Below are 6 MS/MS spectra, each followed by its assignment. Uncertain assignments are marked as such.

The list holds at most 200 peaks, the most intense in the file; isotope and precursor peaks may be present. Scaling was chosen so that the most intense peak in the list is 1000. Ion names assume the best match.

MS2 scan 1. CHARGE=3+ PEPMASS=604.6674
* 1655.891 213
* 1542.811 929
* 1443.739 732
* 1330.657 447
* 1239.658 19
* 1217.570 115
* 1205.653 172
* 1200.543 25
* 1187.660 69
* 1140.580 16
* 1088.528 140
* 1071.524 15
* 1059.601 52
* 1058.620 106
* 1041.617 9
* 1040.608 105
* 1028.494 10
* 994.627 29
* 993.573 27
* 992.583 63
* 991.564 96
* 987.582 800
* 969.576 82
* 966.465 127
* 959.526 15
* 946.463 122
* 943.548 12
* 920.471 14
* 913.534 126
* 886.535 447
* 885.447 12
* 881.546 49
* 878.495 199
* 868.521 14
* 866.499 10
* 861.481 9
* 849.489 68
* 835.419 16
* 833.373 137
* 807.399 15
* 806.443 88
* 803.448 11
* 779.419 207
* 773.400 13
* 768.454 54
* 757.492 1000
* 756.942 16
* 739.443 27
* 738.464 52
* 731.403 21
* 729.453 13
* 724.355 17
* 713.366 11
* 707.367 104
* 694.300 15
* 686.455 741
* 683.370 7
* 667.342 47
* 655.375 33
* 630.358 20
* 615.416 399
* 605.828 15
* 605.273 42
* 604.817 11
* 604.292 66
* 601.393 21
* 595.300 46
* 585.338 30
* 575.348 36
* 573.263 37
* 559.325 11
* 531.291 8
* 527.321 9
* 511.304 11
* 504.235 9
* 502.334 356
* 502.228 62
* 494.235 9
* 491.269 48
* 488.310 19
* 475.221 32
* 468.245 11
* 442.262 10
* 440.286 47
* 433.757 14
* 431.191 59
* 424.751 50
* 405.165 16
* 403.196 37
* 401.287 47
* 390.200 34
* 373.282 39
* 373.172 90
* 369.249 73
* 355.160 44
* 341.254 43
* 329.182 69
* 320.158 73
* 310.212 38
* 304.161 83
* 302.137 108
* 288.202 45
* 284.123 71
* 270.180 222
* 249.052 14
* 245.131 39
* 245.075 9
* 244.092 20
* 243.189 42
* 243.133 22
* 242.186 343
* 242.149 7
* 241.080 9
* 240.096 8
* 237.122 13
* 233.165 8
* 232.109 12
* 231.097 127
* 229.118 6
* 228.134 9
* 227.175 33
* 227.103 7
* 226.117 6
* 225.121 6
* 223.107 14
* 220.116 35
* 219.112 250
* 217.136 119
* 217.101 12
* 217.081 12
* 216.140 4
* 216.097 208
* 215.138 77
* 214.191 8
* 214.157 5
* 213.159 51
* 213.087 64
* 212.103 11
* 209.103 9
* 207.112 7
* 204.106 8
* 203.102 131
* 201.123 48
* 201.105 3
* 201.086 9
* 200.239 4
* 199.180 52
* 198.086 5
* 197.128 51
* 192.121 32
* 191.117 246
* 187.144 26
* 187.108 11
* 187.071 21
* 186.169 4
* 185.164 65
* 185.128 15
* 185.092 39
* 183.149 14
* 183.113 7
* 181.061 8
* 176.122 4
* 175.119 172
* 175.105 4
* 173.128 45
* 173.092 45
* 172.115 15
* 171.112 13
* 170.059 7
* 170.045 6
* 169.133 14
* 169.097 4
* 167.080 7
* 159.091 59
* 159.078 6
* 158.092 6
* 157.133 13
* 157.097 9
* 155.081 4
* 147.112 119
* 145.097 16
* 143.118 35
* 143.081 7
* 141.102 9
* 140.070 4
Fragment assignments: 175.119 y1, 304.161 y2, 504.235 y4, 1088.528 y9, 1217.570 y10, 1330.657 y11, 1443.739 y12, 1542.811 y13, 1655.891 y14, 270.180 b2, 369.249 b3, 185.128 b3^2+, 158.092 y1-NH3, 885.447 y7-NH3, 1200.543 y10-NH3, 713.366 y12-H2O^2+, 242.186 a2, 341.254 a3, 176.122 y1 isotope, 243.189 a2 isotope
Call: K[Formyl]LVILEGELERAEER (highly likely)
Measured neutral mass: 1810.980 Da
Order not shown by the fragments: G7-R11, A12-E13

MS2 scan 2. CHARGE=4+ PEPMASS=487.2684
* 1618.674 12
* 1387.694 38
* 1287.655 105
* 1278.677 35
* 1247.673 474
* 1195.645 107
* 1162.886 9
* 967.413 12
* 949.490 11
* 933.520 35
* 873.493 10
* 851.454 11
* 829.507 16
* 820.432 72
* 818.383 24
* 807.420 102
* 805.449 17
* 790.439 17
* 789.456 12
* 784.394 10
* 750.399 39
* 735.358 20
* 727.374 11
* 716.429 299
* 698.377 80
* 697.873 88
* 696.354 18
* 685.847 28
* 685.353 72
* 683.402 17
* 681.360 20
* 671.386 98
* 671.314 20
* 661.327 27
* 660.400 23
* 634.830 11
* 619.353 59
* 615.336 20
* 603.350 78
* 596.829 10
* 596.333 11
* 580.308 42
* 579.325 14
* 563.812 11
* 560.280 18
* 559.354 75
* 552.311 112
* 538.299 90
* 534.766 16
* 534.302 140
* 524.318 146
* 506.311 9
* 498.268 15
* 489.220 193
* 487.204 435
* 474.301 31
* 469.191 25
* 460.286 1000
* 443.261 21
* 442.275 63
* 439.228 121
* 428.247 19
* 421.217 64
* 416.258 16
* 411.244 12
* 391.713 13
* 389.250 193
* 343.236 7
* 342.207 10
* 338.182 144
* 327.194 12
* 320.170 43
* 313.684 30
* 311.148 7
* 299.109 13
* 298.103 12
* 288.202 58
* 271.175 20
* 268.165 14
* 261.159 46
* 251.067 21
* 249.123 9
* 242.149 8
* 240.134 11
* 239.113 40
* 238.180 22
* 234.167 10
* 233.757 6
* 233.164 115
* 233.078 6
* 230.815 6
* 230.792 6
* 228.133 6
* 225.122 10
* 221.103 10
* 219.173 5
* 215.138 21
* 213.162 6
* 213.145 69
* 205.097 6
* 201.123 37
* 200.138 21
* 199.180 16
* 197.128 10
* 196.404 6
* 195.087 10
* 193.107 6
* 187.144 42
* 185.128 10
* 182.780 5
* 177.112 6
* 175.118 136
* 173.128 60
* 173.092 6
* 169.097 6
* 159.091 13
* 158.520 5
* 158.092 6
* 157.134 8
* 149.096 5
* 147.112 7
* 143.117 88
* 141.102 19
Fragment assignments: -
Call: none found
Measured neutral mass: 1945.044 Da

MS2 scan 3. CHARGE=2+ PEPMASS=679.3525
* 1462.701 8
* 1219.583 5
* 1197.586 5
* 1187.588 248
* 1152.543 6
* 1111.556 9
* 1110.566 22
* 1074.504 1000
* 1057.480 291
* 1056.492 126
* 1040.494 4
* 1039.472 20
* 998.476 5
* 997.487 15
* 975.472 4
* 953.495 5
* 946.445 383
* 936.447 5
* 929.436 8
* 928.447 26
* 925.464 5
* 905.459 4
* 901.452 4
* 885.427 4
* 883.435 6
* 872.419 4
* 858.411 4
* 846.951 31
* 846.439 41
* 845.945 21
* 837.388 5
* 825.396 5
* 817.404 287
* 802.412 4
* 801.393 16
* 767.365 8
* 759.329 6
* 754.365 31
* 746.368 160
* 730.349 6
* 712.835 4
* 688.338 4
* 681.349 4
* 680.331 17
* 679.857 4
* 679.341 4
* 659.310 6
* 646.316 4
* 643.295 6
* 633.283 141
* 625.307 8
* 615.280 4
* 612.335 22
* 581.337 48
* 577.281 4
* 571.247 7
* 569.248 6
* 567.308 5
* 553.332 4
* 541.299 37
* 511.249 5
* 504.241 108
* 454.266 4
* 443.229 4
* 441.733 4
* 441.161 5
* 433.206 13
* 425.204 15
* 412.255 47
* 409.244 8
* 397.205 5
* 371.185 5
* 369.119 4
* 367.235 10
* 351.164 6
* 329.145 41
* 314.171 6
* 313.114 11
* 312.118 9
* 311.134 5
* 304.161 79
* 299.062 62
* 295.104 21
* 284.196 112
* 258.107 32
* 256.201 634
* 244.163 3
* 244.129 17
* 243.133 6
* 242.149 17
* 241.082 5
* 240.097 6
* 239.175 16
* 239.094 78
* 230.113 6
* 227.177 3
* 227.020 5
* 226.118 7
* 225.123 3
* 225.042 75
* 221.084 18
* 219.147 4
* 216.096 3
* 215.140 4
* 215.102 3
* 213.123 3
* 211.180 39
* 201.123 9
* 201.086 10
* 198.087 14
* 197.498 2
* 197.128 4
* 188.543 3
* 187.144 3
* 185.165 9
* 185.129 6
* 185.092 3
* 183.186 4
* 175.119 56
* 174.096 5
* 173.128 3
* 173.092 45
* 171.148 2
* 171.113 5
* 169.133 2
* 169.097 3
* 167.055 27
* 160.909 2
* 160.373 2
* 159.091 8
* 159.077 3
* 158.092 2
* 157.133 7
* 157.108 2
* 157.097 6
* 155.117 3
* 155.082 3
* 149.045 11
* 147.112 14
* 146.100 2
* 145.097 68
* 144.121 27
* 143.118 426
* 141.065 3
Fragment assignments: 175.119 y1, 304.161 y2, 433.206 y3, 504.241 y4, 633.283 y5, 746.368 y6, 817.404 y7, 946.445 y8, 1074.504 y9, 1187.588 y10, 171.113 b1, 284.196 b2, 412.255 b3, 541.299 b4, 612.335 b5, 157.108 y1-H2O, 158.092 y1-NH3, 1056.492 y9-H2O, 1057.480 y9-NH3, 143.118 a1, 256.201 a2, 157.133 int. AL-CO, 173.092 int. EA-CO, 185.129 int. AL, 201.086 int. EA, 215.140 int. LE-CO, 225.123 int. LE-H2O, 230.113 int. QE-CO, 240.097 int. QE-H2O, 242.149 int. LQ, 243.133 int. LE, 258.107 int. QE, 311.134 int. QEA-H2O, 314.171 int. EAL, 329.145 int. QEA, 144.121 a1 isotope, 174.096 int. EA-CO isotope
Call: [Carbamidomethyl]-LLQEALEAEER (more likely than not)
Measured neutral mass: 1356.690 Da

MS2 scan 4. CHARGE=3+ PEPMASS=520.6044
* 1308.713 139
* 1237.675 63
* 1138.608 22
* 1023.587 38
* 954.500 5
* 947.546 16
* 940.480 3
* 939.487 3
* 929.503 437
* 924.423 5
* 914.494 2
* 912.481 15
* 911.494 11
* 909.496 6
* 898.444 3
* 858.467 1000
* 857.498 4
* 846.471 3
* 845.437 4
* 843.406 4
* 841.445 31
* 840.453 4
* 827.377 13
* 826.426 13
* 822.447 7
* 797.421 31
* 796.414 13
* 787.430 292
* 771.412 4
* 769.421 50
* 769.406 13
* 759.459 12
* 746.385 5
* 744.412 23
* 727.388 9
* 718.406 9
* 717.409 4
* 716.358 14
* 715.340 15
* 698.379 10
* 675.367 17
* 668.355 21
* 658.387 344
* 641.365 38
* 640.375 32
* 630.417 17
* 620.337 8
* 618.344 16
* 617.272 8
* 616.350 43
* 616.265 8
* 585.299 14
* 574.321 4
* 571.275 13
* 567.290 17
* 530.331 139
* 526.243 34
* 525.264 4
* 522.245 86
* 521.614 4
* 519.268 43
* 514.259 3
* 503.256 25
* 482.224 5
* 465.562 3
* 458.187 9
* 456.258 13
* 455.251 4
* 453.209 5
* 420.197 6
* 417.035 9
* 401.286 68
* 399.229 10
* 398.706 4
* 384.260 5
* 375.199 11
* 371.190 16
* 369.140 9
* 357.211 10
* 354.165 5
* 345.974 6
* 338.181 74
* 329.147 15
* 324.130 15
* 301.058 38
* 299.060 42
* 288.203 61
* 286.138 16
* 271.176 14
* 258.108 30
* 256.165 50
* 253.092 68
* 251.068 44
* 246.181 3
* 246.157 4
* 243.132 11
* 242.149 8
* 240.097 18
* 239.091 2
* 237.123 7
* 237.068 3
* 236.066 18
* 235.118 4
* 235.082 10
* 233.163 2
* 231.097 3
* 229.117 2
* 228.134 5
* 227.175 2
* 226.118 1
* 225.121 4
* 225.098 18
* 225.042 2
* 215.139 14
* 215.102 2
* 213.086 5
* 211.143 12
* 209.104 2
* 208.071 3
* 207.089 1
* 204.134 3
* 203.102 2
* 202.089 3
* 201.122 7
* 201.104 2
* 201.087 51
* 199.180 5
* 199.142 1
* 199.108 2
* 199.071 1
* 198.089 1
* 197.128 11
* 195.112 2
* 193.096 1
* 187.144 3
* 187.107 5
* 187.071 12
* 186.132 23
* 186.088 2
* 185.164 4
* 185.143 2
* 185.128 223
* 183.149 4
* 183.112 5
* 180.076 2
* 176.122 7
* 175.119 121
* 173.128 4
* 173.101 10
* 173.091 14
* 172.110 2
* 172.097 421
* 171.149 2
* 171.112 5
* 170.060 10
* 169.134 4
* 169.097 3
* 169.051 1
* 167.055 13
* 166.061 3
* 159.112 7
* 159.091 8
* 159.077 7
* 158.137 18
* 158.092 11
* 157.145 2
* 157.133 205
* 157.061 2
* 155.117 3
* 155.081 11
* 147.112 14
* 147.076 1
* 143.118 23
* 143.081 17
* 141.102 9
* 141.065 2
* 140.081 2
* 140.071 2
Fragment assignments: 175.119 y1, 235.118 y3^2+, 526.243 y4, 668.355 y5, 796.414 y6, 398.706 y6^2+, 909.496 y7, 455.251 y7^2+, 253.092 b2, 324.130 b3, 158.092 y1-NH3, 235.082 b2-H2O, 746.385 b7-H2O, 225.098 a2, 176.122 y1 isotope
Call: DHAVDLIQK[Methyl]GYMR (about even)
Measured neutral mass: 1558.791 Da

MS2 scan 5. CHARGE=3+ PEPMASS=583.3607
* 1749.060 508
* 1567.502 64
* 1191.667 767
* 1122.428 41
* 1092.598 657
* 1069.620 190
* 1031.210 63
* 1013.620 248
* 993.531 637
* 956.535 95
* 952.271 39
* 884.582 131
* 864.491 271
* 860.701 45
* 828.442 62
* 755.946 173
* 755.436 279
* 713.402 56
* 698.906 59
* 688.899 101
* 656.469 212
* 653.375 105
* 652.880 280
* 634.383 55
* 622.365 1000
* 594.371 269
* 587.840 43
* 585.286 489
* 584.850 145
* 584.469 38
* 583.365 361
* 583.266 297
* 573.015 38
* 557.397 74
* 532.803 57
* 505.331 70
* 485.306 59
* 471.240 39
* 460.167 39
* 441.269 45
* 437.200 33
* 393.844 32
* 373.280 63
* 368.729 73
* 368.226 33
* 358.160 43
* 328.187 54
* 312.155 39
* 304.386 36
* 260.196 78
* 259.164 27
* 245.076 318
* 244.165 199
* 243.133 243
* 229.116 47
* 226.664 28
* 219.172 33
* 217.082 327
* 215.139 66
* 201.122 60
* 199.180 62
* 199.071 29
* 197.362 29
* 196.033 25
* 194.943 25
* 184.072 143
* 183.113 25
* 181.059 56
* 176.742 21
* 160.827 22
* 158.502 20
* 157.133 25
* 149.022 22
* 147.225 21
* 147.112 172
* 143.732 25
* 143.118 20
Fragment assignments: 147.112 y1, 260.196 y2, 373.280 y3, 557.397 y5, 656.469 y6, 884.582 y8, 1013.620 y9, 485.306 b5, 622.365 b6, 368.226 b7^2+, 864.491 b8, 993.531 b9, 1092.598 b10, 1191.667 b11, 652.880 b12^2+, 594.371 a6, 201.122 int. EV-CO, 215.139 int. LT, 229.116 int. EV, 243.133 int. LE, 328.187 int. EVV, 358.160 int. EEV, 441.269 int. EVVL, 471.240 int. LEEV
Call: K[Methyl]ALTGHLEEVVLALLK (highly likely)
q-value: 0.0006
Measured neutral mass: 1747.060 Da
Order not shown by the fragments: K1-G5

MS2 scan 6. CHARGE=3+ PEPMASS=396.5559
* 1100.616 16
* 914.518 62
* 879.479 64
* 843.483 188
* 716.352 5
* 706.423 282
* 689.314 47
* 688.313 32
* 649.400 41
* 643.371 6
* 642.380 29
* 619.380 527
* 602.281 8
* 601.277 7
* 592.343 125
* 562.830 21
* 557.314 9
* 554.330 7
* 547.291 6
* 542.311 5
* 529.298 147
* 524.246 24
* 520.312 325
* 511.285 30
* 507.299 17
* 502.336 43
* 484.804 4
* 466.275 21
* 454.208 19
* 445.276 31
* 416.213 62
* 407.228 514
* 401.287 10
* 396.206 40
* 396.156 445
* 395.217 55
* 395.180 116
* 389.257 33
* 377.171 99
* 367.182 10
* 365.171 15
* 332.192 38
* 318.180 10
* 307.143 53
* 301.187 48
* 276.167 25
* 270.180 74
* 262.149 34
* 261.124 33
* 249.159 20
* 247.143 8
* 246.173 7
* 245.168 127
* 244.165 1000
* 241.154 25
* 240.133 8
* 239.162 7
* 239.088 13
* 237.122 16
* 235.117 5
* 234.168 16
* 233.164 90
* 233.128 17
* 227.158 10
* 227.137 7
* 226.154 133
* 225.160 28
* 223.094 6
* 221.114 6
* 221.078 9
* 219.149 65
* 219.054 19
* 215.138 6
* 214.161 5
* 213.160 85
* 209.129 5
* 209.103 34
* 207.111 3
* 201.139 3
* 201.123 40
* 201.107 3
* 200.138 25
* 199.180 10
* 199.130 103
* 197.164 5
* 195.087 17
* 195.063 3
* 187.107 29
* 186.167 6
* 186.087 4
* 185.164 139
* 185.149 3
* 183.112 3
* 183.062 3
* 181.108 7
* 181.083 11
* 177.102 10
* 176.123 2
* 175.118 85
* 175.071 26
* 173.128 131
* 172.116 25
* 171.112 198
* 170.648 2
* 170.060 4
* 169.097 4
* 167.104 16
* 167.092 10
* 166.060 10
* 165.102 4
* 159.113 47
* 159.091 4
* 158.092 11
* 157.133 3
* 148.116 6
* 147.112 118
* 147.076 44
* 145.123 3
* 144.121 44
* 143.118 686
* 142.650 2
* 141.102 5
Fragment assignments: 175.118 y1, 276.167 y2, 502.336 y4, 649.400 y5, 706.423 y6, 843.483 y7, 914.518 y8, 507.299 y9^2+, 1100.616 y10, 175.071 b2, 158.092 y1-NH3, 261.124 b6-H2O^2+, 147.076 a2, 176.123 y1 isotope
Call: SSVAHGFLITR (highly likely)
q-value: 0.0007
Measured neutral mass: 1186.646 Da
Order not shown by the fragments: none

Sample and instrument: The sample comes from Homo sapiens. Proteolysis was carried out with trypsin. Instrument = Q Exactive.